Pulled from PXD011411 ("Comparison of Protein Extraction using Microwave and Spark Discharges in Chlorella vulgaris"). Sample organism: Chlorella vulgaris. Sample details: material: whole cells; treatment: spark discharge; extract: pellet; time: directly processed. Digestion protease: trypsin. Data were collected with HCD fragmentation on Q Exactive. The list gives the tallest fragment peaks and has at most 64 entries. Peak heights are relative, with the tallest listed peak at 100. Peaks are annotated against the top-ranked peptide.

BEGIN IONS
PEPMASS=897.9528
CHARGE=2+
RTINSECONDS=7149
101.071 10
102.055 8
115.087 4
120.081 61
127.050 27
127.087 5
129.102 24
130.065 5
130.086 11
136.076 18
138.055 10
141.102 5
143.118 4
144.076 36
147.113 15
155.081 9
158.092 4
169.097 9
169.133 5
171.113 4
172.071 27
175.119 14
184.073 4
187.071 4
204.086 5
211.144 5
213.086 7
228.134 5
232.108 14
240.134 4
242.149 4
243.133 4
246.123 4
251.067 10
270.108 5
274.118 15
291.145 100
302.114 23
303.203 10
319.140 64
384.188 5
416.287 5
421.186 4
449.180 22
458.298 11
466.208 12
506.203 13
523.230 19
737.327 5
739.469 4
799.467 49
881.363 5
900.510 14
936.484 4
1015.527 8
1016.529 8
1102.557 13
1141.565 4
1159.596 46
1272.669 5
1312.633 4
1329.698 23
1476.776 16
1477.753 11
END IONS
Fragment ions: 147.113 -> y1+ +K | 303.203 -> y3+ +GV | 416.287 -> y4+ +L | 799.467 -> y8+ | 900.510 -> y9+ +T | 1159.596 -> y12+ +GSD | 1272.669 -> y13+ +I | 1329.698 -> y14+ +G | 1476.776 -> y15+ +F | 172.071 -> b1+ +[Carbamidomethyl]-N | 319.140 -> b2+ +F | 466.208 -> b3+ +F | 523.230 -> b4+ +G | 129.102 -> y1-H2O+ | 130.086 -> y1-NH3+ | 302.114 -> b2-NH3+ | 449.180 -> b3-NH3+ | 506.203 -> b4-NH3+ | 144.076 -> a1+ | 291.145 -> a2+ | 127.087 -> int. PG-CO | 143.118 -> int. GI-CO | 155.081 -> int. PG | 171.113 -> int. GI | 228.134 -> int. GIG | 242.149 -> int. QL | 384.188 -> int. PGTQ | 101.071 -> Q immonium | 120.081 -> F immonium
Proposed peptides:
  [Carbamidomethyl]-NFFGIGSDTPGTQLGVK (moderate)
Observed mass: 1793.891 Da